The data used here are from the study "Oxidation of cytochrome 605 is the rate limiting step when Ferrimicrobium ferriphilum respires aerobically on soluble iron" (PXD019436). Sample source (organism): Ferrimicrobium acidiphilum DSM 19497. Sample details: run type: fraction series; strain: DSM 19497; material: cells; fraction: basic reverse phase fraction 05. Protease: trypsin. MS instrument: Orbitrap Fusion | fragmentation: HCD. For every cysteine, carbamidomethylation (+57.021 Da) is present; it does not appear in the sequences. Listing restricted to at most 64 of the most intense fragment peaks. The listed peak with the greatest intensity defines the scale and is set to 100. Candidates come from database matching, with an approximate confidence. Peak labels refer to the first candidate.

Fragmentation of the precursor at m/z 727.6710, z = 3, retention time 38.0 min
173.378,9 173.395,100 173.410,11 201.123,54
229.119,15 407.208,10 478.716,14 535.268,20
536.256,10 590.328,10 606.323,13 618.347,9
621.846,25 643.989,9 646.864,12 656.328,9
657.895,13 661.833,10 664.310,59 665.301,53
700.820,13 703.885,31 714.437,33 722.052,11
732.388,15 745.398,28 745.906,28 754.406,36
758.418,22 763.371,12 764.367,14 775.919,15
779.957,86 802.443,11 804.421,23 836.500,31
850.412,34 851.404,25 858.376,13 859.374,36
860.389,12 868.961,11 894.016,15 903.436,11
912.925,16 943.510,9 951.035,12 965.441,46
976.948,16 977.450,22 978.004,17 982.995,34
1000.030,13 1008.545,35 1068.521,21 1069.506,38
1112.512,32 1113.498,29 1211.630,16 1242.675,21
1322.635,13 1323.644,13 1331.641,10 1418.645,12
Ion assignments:
407.208	y3 +MTR
535.268	y4 +Q
664.310	y5 +E
763.371	y6 +V
850.412	y7 +S
965.441	y8 +D
1112.512	y9 +F
1322.635	y11 +PL
661.833	y11(2+)
976.948	y16(2+)
229.119	b2 +DL
859.374	b7
478.716	b8(2+) +P
1069.506	b9 +L
1418.645	b12 +FDS
903.436	y15-18(2+)
700.820	b12-18(2+)
201.123	a2
977.450	y16(2+) 13C
1323.644	y11 13C
Likeliest peptide: DLQ[+0.9840]EDKEPLFDSVEQMTR
How sure: 0.50
Alternative assignments: something unlisted (0.50)